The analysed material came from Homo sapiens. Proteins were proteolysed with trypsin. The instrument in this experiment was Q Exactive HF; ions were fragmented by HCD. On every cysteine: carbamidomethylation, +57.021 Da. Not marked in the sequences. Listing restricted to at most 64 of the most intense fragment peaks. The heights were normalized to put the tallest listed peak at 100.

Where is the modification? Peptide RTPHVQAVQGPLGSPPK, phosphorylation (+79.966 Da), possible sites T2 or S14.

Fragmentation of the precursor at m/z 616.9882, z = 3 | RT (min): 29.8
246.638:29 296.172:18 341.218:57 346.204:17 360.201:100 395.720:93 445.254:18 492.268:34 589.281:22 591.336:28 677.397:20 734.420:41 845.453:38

b6(2+) at 360.201, b7(2+) at 395.720 and b4 at 492.268: consistent with S14, not with T2. S14 is the site: RTPHVQAVQGPLGS[Phospho]PPK.

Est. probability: 0.99
Fragment assignments: 360.201 [b6(2+)] | 395.720 [b7(2+)] | 341.218 [y3] | 734.420 [y8-98] | 492.268 [b4] | 246.638 [b4(2+)] | 591.336 [b5] | 677.397 [y7-98] | 445.254 [b8(2+)] | 296.172 [b5(2+)]